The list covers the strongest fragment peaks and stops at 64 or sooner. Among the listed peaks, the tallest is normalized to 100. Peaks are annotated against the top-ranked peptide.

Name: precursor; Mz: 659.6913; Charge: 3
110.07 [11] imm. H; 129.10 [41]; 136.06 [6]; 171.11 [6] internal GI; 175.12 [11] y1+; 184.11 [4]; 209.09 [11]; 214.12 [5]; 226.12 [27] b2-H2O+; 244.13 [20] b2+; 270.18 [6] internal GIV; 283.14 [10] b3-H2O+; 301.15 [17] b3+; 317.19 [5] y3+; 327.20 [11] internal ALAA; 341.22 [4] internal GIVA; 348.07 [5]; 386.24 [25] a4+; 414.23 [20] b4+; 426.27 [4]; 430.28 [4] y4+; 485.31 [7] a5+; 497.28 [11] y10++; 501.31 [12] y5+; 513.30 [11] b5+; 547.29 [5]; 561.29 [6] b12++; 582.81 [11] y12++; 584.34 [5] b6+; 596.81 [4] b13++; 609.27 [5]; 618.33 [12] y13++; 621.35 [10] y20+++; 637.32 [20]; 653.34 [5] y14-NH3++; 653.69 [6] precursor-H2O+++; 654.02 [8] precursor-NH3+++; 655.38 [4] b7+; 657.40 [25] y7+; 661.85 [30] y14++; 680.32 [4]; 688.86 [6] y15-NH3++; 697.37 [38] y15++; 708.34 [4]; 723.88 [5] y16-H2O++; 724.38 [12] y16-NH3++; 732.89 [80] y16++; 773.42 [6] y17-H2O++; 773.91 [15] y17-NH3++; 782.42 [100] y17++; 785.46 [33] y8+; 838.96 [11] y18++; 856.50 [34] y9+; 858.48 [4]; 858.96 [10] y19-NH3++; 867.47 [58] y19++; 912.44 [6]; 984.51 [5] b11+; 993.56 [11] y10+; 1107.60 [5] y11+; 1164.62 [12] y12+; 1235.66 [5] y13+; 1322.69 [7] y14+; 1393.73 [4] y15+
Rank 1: DKGIVAASAGNHAQGVALAAR
Assignment confidence: very high
Other contenders: none found
Elemental formula: C83H141N29O27
Calculated monoisotopic mass: 1976.0552 Da
Mass error: -1.6 ppm
Cleavages seen: 18 of 20
Species: Akkermansia muciniphila
Precursor neutral mass: 1976.052 Da

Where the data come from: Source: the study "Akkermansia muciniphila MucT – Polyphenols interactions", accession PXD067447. Organism(s): Akkermansia muciniphila ATCC BAA-835. Experimental condition: strain: MucT (ATCC BAA-835); material: cells; medium: basal medium; treatment: vehicle control; time: 21 h. Digestion enzyme: trypsin. Which instrument and fragmentation? Orbitrap Exploris 480 and HCD.